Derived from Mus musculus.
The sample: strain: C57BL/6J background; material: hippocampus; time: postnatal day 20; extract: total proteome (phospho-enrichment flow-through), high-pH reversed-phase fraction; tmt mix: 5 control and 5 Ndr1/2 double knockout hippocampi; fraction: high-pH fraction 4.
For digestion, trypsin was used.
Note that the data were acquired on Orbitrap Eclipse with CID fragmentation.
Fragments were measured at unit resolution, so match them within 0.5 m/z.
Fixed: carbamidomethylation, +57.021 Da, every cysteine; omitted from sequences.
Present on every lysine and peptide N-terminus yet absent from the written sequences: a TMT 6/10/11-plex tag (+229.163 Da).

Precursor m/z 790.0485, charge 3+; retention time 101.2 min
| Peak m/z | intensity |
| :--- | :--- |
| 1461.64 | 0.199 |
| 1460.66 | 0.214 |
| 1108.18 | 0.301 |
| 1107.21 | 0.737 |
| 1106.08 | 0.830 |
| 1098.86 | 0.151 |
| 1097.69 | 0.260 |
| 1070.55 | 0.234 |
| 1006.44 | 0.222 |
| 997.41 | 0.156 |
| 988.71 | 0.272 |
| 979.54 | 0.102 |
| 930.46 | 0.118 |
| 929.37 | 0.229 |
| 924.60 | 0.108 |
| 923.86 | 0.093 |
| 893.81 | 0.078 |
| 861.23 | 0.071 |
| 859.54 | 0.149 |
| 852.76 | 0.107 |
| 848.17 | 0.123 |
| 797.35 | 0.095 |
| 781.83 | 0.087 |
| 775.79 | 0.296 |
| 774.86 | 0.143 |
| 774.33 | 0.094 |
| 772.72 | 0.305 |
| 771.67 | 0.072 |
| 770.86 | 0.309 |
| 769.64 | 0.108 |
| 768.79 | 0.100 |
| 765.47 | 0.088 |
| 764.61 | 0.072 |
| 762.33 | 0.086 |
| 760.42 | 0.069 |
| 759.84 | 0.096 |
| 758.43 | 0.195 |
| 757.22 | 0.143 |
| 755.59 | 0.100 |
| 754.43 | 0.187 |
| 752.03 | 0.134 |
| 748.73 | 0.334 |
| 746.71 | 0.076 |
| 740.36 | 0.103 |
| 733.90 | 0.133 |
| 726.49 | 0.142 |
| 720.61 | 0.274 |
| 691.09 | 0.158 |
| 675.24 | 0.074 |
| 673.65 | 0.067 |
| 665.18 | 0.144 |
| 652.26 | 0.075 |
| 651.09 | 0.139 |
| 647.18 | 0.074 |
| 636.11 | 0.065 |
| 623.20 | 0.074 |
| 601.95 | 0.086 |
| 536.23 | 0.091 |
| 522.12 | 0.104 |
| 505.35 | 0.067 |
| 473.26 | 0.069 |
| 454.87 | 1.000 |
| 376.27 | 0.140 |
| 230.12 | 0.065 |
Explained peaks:
376.27	y1
454.87	y5++
522.12	b2
536.23	y2
636.11	y8++
647.18	y3-H2O
665.18	y3
673.65	b9++
720.61	y10++
754.43	a4
765.47	b11-H2O++
774.33	b11++
852.76	b12++
859.54	y12++
923.86	y13++
929.37	b5
930.46	b5 isotope
979.54	y14-H2O++
988.71	y14++
997.41	b14++
1006.44	y6-NH3
1097.69	b7
1098.86	b7 isotope
1460.66	b10
1461.64	b10 isotope
Match: YEEMFPAFTDSRECK (99%)
PTMs: only the fixed ones
Error: -1.9 ppm
Share of listed intensity explained: 41%
Bonds covered: 11 of 14
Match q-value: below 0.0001
Protein match: Beta-soluble NSF attachment protein (Napb, P28663)
Location: 228-242
Order not fixed by the main ion series: M4-F5, P6-A7, F8-T9